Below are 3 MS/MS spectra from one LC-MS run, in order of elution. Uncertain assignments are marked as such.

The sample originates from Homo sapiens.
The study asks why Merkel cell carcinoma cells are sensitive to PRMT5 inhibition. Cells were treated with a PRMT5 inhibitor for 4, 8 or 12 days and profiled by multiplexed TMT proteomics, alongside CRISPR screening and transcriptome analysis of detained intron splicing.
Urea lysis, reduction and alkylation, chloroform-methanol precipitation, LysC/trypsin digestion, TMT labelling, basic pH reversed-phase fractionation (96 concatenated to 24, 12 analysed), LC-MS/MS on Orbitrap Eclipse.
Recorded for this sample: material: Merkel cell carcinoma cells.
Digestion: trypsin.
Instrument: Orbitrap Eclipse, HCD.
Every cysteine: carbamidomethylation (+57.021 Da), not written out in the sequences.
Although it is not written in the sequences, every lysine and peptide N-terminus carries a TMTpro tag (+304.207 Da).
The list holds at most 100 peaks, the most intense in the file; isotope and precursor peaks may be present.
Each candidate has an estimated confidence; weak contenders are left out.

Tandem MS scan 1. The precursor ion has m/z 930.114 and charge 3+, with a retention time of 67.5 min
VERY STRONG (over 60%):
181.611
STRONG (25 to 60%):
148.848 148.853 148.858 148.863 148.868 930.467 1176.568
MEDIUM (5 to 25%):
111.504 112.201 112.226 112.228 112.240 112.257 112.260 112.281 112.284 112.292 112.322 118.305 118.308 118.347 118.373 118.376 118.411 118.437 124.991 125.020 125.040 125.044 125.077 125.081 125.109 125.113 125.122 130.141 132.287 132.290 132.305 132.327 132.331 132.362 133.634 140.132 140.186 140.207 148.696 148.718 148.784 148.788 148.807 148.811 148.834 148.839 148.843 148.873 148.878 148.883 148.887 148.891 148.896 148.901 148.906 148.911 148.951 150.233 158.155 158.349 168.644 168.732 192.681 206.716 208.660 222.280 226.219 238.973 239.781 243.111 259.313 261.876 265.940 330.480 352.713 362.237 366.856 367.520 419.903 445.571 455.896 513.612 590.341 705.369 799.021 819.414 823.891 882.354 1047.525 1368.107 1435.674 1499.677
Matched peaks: no assignments
Assignment: not identified

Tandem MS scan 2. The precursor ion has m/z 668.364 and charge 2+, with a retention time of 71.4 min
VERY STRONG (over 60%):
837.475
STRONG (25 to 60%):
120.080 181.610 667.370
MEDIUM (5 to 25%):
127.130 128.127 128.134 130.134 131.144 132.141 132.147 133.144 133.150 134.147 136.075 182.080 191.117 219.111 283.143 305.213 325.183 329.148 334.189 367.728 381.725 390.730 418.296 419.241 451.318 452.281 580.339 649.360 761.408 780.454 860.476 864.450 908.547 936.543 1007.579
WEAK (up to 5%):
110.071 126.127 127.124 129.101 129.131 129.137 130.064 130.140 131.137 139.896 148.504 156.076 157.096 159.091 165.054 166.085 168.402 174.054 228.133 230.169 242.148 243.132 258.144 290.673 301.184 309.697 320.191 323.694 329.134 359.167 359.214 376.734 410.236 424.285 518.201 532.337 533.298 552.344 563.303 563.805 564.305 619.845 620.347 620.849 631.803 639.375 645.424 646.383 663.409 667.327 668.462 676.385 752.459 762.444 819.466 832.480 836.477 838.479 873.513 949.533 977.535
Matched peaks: no assignments
Assignment: none found

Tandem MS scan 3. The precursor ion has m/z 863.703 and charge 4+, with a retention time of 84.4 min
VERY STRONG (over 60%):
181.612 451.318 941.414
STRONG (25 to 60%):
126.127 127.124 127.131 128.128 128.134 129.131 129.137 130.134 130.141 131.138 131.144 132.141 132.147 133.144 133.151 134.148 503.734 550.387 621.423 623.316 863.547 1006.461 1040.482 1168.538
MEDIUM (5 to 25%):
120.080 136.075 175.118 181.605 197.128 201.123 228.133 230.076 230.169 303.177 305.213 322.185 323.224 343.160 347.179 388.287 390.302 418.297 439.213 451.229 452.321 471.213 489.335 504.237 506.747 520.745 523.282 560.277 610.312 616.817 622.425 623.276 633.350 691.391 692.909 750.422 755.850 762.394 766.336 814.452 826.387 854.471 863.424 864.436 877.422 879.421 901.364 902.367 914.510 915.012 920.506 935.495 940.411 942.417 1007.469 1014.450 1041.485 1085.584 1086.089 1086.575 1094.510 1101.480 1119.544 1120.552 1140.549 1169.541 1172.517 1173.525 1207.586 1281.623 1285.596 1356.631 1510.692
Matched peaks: no assignments
Assignment: unidentified